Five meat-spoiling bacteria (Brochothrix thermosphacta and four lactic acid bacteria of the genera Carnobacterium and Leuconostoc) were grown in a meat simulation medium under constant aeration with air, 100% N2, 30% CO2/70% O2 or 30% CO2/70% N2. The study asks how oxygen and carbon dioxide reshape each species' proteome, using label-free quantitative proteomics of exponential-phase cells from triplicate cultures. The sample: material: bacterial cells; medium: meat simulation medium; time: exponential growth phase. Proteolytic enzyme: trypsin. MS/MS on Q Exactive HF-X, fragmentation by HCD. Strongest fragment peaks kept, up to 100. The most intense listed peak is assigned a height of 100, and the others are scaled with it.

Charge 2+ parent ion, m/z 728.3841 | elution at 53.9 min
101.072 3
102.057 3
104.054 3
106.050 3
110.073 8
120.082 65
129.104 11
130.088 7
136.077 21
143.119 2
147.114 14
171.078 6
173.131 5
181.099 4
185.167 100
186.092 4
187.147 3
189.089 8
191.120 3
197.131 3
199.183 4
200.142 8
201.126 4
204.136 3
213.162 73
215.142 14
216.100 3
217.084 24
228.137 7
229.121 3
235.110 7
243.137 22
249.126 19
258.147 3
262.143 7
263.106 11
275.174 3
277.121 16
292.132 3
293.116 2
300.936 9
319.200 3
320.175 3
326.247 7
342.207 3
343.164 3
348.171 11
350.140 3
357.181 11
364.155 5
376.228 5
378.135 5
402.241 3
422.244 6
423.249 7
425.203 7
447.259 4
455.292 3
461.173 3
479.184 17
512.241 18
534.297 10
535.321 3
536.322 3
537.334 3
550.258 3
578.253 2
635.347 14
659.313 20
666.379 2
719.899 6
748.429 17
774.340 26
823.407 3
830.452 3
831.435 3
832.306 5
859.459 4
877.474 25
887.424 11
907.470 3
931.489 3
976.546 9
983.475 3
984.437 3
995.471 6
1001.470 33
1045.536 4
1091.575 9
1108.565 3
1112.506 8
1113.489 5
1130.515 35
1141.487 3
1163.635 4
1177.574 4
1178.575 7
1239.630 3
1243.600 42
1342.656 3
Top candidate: LVIENIDFSYDK [almost certain, 99%]
Modified residues: none | Precursor mass error: +16.7 ppm | Intensity explained: 61% | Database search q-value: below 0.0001 | Measured neutral mass: 1454.754 Da
Peak assignments: 185.167 [a2], 213.162 [b2], 120.082 [imm F], 1243.600 [y10], 1130.515 [y9], 1001.470 [y8], 774.340 [y6], 243.137 [int(IE)], 136.077 [imm Y], 659.313 [y5], 512.241 [y4], 215.142 [int(IE-CO)], 147.114 [y1], 129.104 [y1-H2O], 887.424 [y7], 357.181 [int(IEN)], 263.106 [int(DF)], 1112.506 [y9-H2O], 200.142 [int(NI-CO)], 235.110 [int(FS)], 326.247 [b3], 228.137 [int(NI)], 262.143 [y2], 130.088 [y1-NH3], 1113.489 [y9-NH3], 201.126 [int(ID-CO)], 229.121 [int(ID)], 342.207 [int(VIE)], 102.057 [imm E], 984.437 [y8-NH3], 350.140 [int(DFS)], 343.164 [int(NID)], 455.292 [b4]
Probable co-eluting peptide: TDFDVELTSAGTAK (2+, m/z 727.86): 217.084 [b2], 319.200 [y3], 364.155 [b3], 447.259 [y5], 479.184 [b4], 534.297 [y6], 578.253 [b5], 635.347 [y7], 748.429 [y8], 877.474 [y9], 976.546 [y10], 1091.575 [y11]